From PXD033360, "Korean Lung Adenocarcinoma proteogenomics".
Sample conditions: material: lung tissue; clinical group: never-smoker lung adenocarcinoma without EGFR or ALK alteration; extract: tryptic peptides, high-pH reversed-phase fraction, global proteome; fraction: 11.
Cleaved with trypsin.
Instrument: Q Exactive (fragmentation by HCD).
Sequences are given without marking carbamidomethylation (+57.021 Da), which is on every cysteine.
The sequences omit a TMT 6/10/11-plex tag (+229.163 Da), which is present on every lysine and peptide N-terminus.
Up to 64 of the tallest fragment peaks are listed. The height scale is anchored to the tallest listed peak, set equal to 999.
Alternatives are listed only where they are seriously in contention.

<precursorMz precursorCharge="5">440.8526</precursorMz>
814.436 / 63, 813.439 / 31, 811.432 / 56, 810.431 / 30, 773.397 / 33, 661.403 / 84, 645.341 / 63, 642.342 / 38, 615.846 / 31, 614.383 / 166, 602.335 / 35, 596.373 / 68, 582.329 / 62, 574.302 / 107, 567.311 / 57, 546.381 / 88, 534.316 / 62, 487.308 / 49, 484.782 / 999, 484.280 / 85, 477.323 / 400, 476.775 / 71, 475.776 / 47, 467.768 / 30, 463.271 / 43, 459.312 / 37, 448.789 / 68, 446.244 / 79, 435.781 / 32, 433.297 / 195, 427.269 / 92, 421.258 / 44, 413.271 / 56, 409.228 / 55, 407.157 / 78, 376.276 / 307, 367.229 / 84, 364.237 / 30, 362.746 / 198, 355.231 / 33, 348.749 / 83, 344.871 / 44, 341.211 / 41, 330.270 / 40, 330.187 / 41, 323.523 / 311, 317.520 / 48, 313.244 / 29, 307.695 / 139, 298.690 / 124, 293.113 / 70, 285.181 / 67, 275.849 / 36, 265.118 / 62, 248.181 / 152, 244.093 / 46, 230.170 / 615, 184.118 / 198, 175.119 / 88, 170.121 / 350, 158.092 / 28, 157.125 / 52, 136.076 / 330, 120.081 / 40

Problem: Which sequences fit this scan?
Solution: {"HKEDVYENLHTK": "99%"}

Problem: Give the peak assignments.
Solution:
b4^2	484.782
tag ion	230.170
y2	477.323
Y immonium	136.076
b4^3	323.523
y1	376.276
b2^2	362.746
b1^2	184.118
y3	614.383
y3^2	307.695
y3-H2O^2	298.690
b3^2	427.269
b1	367.229
int(YEN)	407.157
y6-H2O^2	476.775
int(YE)	293.113
y3-H2O	596.373
b3^3	285.181
int(YE-CO)	265.118
b5^2	534.316
y7^2	567.311
int(KE)	487.308
b4-H2O^2	475.776
int(EN)	244.093
y5^2	421.258
y2-H2O	459.312
int(KED)	602.335
y4-H2O^2	355.231
b6^2	615.846
y4^2	364.237

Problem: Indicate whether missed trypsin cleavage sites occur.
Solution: 1 altogether: after K2.

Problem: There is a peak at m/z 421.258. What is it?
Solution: m/z 421.258 corresponds to y5^2, i.e. the last 5 residues (NLHTK), charge 2+.